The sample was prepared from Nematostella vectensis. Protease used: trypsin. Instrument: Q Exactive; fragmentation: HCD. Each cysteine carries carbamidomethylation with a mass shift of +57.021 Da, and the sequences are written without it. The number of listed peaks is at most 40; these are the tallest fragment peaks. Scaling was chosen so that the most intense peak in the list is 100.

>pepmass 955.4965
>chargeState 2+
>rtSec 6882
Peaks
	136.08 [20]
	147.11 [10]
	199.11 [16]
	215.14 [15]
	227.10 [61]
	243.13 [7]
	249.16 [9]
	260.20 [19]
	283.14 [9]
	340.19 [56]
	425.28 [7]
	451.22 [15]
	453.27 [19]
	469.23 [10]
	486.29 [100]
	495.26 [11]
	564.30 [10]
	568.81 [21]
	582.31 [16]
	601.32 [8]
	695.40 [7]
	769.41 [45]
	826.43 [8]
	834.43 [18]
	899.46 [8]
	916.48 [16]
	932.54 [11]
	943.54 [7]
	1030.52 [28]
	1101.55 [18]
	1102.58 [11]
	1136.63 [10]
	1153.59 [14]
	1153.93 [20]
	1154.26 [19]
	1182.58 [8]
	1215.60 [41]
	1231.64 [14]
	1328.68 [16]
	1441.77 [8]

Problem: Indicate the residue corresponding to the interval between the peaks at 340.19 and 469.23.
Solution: Taking the difference yields 129.04, in agreement with glutamate (E), residue mass 129.04.

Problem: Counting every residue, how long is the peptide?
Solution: It has 17 residues.

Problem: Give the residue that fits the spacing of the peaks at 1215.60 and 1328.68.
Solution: The spacing of 113.08 matches leucine or isoleucine (L/I), whose residue mass is 113.08.

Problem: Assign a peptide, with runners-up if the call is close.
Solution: ELPELINANFPADPEIK, 0.99

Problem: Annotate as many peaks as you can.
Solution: y1+ 147.11, int PE-CO 199.11, a2+ 215.14, int PE 227.10, b2+ 243.13, y2+ 260.20, b3+ 340.19, b4-H2O+ 451.22, int LPEL 453.27, b4+ 469.23, y4+ 486.29, b5-H2O+ 564.30, b5+ 582.31, y5+ 601.32, b6+ 695.40, y7+ 769.41, y15++ 834.43, y8-NH3+ 899.46, y8+ 916.48, y9+ 1030.52, y10+ 1101.55, y11+ 1215.60, y12+ 1328.68, y13+ 1441.77

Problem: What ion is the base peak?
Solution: For m/z 486.29, the assignment is y4+: the last 4 residues (PEIK), charge 1+.